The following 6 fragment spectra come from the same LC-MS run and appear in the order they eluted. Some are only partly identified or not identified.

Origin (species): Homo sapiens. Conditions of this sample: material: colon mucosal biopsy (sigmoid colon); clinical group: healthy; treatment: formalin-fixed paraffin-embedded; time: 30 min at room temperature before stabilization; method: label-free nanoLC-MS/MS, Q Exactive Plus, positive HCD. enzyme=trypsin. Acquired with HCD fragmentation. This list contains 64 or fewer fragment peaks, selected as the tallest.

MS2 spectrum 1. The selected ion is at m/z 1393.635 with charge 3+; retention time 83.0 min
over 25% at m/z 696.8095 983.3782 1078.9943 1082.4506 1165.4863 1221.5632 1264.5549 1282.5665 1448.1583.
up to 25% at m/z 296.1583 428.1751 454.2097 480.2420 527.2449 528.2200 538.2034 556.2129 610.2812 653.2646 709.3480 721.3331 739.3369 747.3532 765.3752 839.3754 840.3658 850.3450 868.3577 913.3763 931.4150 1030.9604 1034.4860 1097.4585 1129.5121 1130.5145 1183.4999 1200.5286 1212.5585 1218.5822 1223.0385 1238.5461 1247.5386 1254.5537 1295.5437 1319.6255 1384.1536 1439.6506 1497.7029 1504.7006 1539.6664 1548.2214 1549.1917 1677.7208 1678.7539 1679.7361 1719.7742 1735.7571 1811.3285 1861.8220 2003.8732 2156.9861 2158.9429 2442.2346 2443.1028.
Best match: [Acetyl]-HYTNPSQDVTVPC[Carbamidomethyl]PVPSTPPTPSPSTPPTPSPSC[Carbamidomethyl]C[Carbamidomethyl]HPR [90%]
Peak identities: 913.38 -> y7; 1097.46 -> y9 +PS; 1295.54 -> y11 +PT; 696.81 -> y12²⁺ +P; 1677.72 -> y15 +PST; 839.38 -> y15²⁺; 1861.82 -> y17 +PS; 931.42 -> y17²⁺; 2156.99 -> y20 +PPT; 1078.99 -> y20²⁺; 1129.51 -> y21²⁺ +T; 1221.56 -> y23²⁺ +PS; 1319.63 -> y25²⁺ +PV; 1448.16 -> y27²⁺ +PC[Carbamidomethyl]; 1497.70 -> y28²⁺ +V; 1548.22 -> y29²⁺ +T; 1811.33 -> y34²⁺; 983.38 -> y8-NH3; 1212.56 -> y23-H2O²⁺; 1439.65 -> y27-NH3²⁺; 1719.77 -> b15-H2O; 296.16 -> internal-TPP; 428.18 -> internal-PSQD; 454.21 -> internal-VPC[Carbamidomethyl]P; 480.24 -> internal-PSTPP; 527.24 -> internal-PSQDV

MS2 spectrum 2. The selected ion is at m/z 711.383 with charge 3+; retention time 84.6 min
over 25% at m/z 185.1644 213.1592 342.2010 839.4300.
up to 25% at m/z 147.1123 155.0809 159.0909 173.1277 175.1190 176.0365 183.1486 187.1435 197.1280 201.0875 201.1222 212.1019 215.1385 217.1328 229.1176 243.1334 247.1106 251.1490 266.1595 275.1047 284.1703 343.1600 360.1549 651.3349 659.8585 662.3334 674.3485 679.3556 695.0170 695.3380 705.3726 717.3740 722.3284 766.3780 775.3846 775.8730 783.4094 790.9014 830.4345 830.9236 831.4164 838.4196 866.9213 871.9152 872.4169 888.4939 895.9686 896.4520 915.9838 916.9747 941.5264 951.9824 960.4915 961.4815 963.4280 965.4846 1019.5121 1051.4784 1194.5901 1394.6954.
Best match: IVEIPFN[Deamidated]STNKYQLSIHK [90%]; IVEIPFNSTN[Deamidated]KYQLSIHK [5%]
Peak identities under the best match: 147.11 -> y1 +K; 284.17 -> y2 +H; 888.49 -> y7; 659.86 -> y11²⁺; 717.37 -> y12²⁺ +N[Deamidated]; 790.90 -> y13²⁺ +F; 839.43 -> y14²⁺ +P; 895.97 -> y15²⁺ +I; 960.49 -> y16²⁺ +E; 213.16 -> b2 +IV; 342.20 -> b3 +E; 266.16 -> y2-H2O; 830.92 -> y14-NH3²⁺; 951.98 -> y16-NH3²⁺; 915.98 -> b16-H2O²⁺; 185.16 -> a2; 705.37 -> p-H2O³⁺; 173.13 -> internal-LS-CO; 201.12 -> internal-LS; 215.14 -> internal-EI-CO; 229.12 -> internal-VE; 243.13 -> internal-EI; 251.15 -> internal-IH; 360.15 -> internal-PFN[Deamidated]

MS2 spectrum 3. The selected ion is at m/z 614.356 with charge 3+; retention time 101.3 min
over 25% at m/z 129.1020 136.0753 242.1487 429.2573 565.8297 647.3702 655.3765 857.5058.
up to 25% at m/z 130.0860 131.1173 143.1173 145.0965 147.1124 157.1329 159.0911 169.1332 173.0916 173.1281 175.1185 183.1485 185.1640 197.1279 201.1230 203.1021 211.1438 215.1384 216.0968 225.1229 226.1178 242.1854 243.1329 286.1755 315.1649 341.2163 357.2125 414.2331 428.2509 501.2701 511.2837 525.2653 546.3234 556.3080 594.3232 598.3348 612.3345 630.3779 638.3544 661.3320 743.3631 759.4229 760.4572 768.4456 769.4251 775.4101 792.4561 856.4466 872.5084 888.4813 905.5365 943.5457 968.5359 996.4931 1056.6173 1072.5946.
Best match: LQVTNVLSQPLTQATVK with an M+1 precursor [90%]
Peak identities: 147.11 -> y1 +K; 546.32 -> y5; 647.37 -> y6 +T; 760.46 -> y7 +L; 857.51 -> y8 +P; 429.26 -> y8²⁺; 1072.59 -> y10 +SQ; 242.15 -> b2 +LQ; 341.22 -> b3 +V; 556.31 -> b5 +TN; 655.38 -> b6 +V; 129.10 -> y1-H2O; 130.09 -> y1-NH3; 201.12 -> y4-NH3²⁺; 968.54 -> y9-NH3; 225.12 -> b2-NH3; 638.35 -> b6-NH3; 315.16 -> internal-VTN; 414.23 -> internal-VTNV; 428.25 -> internal-TNVL; 511.28 -> internal-PLTQA; 612.33 -> internal-PLTQAT

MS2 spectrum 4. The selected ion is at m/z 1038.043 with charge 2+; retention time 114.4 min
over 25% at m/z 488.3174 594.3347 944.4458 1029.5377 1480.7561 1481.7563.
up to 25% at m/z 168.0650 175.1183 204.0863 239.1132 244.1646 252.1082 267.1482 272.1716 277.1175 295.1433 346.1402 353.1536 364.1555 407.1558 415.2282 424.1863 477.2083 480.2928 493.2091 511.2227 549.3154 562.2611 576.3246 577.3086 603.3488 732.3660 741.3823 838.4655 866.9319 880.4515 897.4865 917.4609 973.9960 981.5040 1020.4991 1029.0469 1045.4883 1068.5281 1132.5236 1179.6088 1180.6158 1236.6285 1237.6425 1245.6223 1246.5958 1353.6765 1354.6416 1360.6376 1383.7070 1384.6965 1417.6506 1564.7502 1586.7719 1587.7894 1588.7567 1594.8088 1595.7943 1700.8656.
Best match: KITHNPFGPGQ[Deamidated]FFDLSIR [99%]
Peak identities: 175.12 -> y1 +R; 488.32 -> y4 +LSI; 603.35 -> y5 +D; 897.49 -> y7 +FF; 1180.62 -> y10 +PGQ[Deamidated]; 1237.64 -> y11 +G; 1384.70 -> y12 +F; 1481.76 -> y13 +P; 741.38 -> y13²⁺; 1595.79 -> y14 +N; 866.93 -> y15²⁺ +H; 917.46 -> y16²⁺ +T; 974.00 -> y17²⁺ +I; 480.29 -> b4; 594.33 -> b5 +N; 838.47 -> b7 +PF; 1587.79 -> b14; 1700.87 -> b15 +L; 880.45 -> y7-NH3; 732.37 -> y13-H2O²⁺; 576.32 -> b5-H2O; 577.31 -> b5-NH3; 1029.05 -> p-H2O²⁺; 1029.54 -> p-NH3²⁺; 239.11 -> internal-TH; 252.11 -> internal-HN; 277.12 -> internal-Q[Deamidated]F; 295.14 -> internal-FF; 424.19 -> internal-Q[Deamidated]FF

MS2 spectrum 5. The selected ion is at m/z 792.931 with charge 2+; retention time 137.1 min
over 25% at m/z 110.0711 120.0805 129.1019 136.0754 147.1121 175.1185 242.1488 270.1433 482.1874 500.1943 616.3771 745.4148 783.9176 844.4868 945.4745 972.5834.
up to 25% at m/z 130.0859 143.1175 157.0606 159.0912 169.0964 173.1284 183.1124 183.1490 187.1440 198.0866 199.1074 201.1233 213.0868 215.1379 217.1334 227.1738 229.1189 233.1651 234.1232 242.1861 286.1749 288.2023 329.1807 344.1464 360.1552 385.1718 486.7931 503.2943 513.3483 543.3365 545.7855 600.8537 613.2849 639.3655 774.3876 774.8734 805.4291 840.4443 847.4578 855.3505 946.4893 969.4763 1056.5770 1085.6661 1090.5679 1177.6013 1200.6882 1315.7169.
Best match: [Carbamyl]-MLPDLKADNQRLK [60%]
Peak identities: 147.11 -> y1 +K; 1200.69 -> y10; 129.10 -> y1-H2O; 130.09 -> y1-NH3; 242.19 -> y2-H2O; 783.92 -> p-H2O²⁺

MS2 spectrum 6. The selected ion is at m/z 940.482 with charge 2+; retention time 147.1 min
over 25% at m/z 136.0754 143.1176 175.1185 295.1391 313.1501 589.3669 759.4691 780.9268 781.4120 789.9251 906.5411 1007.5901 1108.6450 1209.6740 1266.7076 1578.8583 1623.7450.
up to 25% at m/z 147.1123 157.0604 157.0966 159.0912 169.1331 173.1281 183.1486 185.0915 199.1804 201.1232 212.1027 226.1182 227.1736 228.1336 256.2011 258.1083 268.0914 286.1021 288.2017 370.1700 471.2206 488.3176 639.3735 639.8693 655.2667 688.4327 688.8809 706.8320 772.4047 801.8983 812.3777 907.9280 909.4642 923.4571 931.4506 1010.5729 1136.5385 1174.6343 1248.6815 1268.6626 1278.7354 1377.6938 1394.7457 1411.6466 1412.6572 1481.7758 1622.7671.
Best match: [Carbamyl]-QEPSQGTTTFAVTSILR with an M+1 precursor [90%]
Peak identities: 175.12 -> y1 +R; 288.20 -> y2 +L; 488.32 -> y4 +SI; 589.37 -> y5 +T; 688.43 -> y6 +V; 759.47 -> y7 +A; 906.54 -> y8 +F; 1007.59 -> y9 +T; 1108.65 -> y10 +T; 1209.67 -> y11 +T; 1266.71 -> y12 +G; 1394.75 -> y13 +Q; 1481.78 -> y14 +S; 1578.86 -> y15 +P; 789.93 -> y15²⁺; 1248.68 -> y12-H2O; 688.88 -> y13-H2O²⁺; 780.93 -> y15-H2O²⁺; 781.41 -> y15-NH3²⁺; 370.17 -> a3; 931.45 -> p-NH3²⁺; 157.10 -> internal-PS-CO; 173.13 -> internal-VT-CO; 185.09 -> internal-PS; 199.18 -> internal-IL-CO; 201.12 -> internal-VT; 227.17 -> internal-IL; 295.14 -> internal-PSQ-H2O; 313.15 -> internal-PSQ; 471.22 -> internal-PSQGT